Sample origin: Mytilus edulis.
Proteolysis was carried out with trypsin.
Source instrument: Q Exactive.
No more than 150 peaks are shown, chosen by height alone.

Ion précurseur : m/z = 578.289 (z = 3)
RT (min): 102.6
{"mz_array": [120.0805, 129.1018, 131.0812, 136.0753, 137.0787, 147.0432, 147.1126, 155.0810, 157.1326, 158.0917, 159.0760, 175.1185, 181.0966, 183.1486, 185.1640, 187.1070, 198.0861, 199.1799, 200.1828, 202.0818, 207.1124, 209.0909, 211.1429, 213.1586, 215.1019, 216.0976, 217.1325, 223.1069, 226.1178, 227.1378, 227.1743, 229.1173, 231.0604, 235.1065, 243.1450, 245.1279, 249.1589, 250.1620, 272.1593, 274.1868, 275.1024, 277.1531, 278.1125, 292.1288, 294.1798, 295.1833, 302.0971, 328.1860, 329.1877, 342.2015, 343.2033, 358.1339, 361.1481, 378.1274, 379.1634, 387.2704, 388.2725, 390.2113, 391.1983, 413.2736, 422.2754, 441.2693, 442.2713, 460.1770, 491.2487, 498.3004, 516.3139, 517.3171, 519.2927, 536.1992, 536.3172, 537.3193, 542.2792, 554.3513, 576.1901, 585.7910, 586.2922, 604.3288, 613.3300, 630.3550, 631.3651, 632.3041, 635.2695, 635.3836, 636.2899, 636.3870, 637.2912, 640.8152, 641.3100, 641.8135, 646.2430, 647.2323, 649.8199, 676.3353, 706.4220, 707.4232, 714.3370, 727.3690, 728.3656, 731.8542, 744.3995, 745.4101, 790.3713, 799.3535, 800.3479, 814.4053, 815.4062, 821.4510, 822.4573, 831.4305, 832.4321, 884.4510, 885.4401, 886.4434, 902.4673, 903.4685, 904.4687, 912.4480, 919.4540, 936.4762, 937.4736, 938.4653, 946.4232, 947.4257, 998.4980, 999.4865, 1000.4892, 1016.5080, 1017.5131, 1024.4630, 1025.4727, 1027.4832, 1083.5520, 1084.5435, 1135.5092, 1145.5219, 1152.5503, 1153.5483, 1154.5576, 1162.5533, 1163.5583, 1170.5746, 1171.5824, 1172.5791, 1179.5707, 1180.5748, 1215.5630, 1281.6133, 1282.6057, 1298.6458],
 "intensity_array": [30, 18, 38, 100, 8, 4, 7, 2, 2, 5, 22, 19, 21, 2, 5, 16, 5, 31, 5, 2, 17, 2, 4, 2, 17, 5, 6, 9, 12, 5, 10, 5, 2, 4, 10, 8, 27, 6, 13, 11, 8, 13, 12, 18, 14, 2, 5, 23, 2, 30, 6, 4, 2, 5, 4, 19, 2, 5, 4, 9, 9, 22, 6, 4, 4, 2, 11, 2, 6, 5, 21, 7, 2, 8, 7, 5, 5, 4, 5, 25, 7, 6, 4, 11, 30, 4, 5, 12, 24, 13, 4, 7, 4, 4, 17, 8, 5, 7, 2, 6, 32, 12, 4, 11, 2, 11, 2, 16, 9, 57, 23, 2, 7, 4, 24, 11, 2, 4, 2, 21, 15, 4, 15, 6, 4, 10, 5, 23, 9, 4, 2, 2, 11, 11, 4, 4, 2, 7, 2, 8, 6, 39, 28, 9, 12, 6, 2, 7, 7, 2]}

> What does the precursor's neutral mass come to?
That works out to 1731.845 Da: (m/z − 1.00728) × 3.

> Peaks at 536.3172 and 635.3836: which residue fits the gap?
For a gap of 99.0664, the match is valine (V), with residue mass 99.0684.

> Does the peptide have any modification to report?
No, there is none to report.

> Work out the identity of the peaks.
m/z 147.1126: y1
m/z 294.1798: y2
m/z 422.2754: y3
m/z 536.3172: y4
m/z 635.3836: y5
m/z 706.4220: y6
m/z 821.4510: y7
m/z 936.4762: y8
m/z 1083.5520: y9
m/z 542.2792: y9^2
m/z 1170.5746: y10
m/z 585.7910: y10^2
m/z 649.8199: y11^2
m/z 159.0760: b2
m/z 272.1593: b3
m/z 129.1018: y1-H2O
m/z 277.1531: y2-NH3
m/z 519.2927: y4-NH3
m/z 919.4540: y8-NH3
m/z 1153.5483: y10-NH3
m/z 1281.6133: y11-NH3
m/z 640.8152: y11-H2O^2
m/z 641.3100: y11-NH3^2
m/z 814.4053: y14-H2O^2
m/z 632.3041: b6-H2O
m/z 131.0812: a2
m/z 302.0971: int(DDA)
m/z 378.1274: int(FDD)
m/z 390.2113: int(NKF)
m/z 120.0805: immonium F
m/z 136.0753: immonium Y
m/z 137.0787: immonium Y+i
m/z 295.1833: y2+i
m/z 537.3193: y4+i
m/z 586.2922: y10^2+i
m/z 636.3870: y5+i
m/z 641.8135: y11-NH3^2+i
m/z 707.4232: y6+i
m/z 822.4573: y7+i
m/z 937.4736: y8+i
m/z 1154.5576: y10-NH3+i
m/z 1171.5824: y10+i
m/z 1172.5791: y10+2i
m/z 1282.6057: y11-NH3+i

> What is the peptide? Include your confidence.
SALYQSFDDAVNKFK - 0.99